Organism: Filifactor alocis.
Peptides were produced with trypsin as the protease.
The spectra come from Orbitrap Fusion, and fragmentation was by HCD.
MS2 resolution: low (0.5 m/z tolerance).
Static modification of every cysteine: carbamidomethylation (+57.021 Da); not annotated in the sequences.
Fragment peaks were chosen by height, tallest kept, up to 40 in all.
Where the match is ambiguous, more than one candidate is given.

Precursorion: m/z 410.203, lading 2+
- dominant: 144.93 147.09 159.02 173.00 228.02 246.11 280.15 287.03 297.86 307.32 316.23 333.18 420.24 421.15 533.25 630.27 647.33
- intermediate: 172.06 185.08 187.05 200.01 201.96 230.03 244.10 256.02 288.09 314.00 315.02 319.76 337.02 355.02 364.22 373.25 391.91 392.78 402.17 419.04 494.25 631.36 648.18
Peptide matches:
#1 GDNLSWK	near certain
Modified residues: none
Formula: C36H54N10O12
Theoretical neutral mass: 818.3923 Da
Source protein: Lipoprotein (HMPREF0389_00872, D6GQ97)
Position in protein: 42-48
Taxon: Filifactor alocis
Observed mass: 818.391 Da
Order not fixed by the main ion series: G1-D2
Fragment assignments: {"147.09": "y1", "159.02": "imm W", "173.00": "b2", "287.03": "b3", "333.18": "y2", "420.24": "y3", "421.15": "y3 iso1", "533.25": "y4", "647.33": "y5", "648.18": "y5 iso1"}